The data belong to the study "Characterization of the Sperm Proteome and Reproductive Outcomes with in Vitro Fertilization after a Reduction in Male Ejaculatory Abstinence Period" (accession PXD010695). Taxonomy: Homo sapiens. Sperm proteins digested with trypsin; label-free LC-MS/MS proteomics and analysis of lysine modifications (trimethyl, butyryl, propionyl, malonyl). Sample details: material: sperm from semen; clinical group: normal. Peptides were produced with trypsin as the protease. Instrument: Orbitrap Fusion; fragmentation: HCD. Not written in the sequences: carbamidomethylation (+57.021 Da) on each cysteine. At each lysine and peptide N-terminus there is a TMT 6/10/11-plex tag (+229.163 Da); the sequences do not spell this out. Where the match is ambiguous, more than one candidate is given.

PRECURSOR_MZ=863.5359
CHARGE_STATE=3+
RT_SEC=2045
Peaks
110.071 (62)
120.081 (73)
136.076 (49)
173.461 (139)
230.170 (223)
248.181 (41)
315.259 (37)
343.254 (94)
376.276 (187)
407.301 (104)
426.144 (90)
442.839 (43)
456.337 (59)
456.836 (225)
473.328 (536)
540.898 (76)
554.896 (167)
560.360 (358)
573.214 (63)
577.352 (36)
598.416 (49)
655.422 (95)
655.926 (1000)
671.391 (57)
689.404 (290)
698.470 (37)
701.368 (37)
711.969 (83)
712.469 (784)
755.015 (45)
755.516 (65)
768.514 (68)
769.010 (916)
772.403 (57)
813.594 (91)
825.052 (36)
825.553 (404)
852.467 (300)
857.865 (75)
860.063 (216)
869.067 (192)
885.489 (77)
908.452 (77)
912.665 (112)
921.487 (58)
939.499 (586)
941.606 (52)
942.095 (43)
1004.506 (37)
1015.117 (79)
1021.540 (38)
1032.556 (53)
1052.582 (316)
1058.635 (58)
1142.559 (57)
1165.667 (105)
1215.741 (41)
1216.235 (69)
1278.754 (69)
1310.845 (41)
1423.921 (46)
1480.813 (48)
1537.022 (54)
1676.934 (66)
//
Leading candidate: LLKVPVSDLLLSYESPK
Conf.: 99%
Also possible: none found
Monoisotopic mass: 2587.5809 Da
Mass error: +1.9 ppm
Explained intensity: 83%
Backbone bonds with an ion: 15 of 16
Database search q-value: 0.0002
Protein: Tubulin-specific chaperone E (TBCE, Q15813)
Residues the ladder does not order: P5-V6
Peak identities:
376.276: y1
473.328: y2
560.360: y3
689.404: y4
852.467: y5
939.499: y6
1052.582: y7
1165.667: y8
1278.754: y9
1480.813: y11
1676.934: y13
343.254: b1
456.337: b2
813.594: b3
407.301: b3^2+
912.665: b4
456.836: b4^2+
554.896: b6^2+
598.416: b7^2+
1310.845: b8
655.926: b8^2+
1423.921: b9
712.469: b9^2+
1537.022: b10
769.010: b10^2+
825.553: b11^2+
869.067: b12^2+
1015.117: b14^2+
1058.635: b15^2+
671.391: y4-18
921.487: y6-18
860.063: b12-18^2+
942.095: b13-17^2+
315.259: a1
857.865: parent-17^3+
136.076: imm Y
230.170: whole tag
Apparently also in the isolation window: LDAGDALFVEAIHTDTDNLGIR (3+, m/z 862.45): b5 701.368, b6 772.403, b7 885.489, y9 1004.506, b8 1032.556